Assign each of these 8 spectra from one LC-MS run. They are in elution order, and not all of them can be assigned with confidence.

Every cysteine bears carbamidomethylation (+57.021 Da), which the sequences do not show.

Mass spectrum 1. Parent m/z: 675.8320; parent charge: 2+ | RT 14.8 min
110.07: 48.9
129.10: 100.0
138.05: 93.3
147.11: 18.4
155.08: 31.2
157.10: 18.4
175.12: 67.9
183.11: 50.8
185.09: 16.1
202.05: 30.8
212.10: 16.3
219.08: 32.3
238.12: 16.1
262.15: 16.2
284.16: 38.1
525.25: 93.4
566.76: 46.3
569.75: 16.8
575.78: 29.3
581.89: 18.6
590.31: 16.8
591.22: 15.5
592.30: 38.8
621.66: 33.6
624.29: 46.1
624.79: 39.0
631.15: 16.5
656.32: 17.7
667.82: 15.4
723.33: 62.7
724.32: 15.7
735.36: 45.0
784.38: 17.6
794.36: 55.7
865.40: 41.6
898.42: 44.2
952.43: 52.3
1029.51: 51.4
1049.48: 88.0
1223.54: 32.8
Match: no reliable match

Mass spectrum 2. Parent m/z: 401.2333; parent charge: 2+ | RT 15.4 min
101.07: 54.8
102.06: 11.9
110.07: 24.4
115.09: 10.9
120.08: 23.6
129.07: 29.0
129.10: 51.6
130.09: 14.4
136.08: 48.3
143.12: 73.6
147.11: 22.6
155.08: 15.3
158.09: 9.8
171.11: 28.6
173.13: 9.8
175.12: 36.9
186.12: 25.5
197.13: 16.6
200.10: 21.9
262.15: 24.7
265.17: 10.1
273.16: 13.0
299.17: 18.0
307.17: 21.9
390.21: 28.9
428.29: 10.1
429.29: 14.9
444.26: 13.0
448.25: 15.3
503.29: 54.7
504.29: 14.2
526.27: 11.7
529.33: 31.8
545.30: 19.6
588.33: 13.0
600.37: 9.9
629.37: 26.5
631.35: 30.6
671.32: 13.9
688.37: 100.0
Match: LGQLQSR (probable, 95%)
Molecular formula: C33H60N12O11
Annotation: imm. Q = 101.07 | a2 = 143.12 | y1-NH3 = 158.09 | b2 = 171.11 | y1 = 175.12 | y2 = 262.15 | b3 = 299.17 | y5-H2O^2 = 307.17 | y3 = 390.21 | y4 = 503.29 | y5 = 631.35 | y6 = 688.37

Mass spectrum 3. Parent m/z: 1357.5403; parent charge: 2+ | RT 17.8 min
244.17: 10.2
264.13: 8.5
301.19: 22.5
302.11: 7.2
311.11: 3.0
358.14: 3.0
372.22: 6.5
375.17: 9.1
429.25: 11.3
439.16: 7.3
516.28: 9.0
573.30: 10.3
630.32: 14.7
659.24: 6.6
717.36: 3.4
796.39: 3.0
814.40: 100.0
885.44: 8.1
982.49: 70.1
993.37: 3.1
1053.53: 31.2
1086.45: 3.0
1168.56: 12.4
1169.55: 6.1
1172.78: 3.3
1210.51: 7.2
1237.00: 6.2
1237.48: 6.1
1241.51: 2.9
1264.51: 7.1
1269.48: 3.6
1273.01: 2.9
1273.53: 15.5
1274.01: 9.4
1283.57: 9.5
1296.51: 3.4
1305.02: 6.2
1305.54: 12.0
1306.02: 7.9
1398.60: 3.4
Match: unassigned

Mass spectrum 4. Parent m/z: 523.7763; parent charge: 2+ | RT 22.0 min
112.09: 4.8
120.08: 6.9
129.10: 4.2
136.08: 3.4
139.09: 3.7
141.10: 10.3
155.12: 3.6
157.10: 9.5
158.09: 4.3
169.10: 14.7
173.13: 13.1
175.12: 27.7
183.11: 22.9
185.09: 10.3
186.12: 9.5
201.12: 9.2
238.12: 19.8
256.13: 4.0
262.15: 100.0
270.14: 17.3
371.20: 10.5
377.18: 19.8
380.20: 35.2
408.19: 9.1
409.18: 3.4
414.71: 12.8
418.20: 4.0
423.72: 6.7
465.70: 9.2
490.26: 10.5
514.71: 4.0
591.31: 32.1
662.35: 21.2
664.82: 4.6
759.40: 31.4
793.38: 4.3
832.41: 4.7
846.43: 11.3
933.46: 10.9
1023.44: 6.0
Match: no peptide assigned

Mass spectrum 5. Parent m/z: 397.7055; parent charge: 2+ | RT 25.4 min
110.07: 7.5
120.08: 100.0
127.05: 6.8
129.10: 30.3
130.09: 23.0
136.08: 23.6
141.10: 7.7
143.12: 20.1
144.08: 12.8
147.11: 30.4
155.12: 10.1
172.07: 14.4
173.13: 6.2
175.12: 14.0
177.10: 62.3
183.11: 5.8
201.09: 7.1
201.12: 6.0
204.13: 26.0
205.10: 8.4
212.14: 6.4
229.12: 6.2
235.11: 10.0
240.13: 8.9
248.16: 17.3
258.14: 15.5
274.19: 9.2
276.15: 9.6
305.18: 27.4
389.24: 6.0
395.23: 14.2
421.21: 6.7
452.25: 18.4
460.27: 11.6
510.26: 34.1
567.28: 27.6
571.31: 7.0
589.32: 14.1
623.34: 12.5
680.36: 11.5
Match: no reliable match

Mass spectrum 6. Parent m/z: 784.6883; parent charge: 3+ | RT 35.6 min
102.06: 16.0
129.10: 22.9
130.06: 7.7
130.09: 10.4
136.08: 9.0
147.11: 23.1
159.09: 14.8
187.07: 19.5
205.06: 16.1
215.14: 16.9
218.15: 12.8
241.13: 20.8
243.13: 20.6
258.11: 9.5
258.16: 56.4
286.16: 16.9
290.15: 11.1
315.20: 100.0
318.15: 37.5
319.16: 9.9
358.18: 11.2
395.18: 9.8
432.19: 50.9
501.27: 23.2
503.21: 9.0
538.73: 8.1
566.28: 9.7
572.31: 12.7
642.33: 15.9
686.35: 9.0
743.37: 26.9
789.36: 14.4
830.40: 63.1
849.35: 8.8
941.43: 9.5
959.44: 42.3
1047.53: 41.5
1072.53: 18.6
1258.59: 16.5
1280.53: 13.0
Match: unassigned

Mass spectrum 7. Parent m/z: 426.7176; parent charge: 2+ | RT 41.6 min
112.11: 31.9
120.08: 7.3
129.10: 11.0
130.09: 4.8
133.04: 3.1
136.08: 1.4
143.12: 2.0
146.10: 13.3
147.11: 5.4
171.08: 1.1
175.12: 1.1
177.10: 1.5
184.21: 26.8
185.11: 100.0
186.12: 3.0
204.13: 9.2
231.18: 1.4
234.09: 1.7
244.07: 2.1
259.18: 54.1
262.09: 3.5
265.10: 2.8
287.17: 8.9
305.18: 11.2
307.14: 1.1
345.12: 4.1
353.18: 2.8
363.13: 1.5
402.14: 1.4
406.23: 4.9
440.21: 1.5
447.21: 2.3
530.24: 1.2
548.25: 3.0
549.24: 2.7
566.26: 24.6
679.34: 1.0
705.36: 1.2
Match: no confident match

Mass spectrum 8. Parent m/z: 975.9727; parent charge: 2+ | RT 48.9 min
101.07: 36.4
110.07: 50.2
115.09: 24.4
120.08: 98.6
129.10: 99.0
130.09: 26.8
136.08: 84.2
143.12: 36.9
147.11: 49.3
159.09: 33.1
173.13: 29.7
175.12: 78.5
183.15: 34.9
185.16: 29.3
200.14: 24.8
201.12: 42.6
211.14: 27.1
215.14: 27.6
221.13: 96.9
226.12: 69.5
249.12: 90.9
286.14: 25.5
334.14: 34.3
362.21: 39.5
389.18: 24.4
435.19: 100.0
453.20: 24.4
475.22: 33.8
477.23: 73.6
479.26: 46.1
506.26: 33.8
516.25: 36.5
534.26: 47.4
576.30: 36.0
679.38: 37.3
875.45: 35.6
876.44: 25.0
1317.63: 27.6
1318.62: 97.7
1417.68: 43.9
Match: no peptide assigned

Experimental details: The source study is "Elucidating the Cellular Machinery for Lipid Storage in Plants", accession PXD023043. The sample originates from Nicotiana benthamiana. Sample conditions: material: leaf GFP affinity capture eluate; extract: GFP-Trap pull-down, in-gel trypsin digest. Proteolytic enzyme: trypsin. MS instrument: Q Exactive.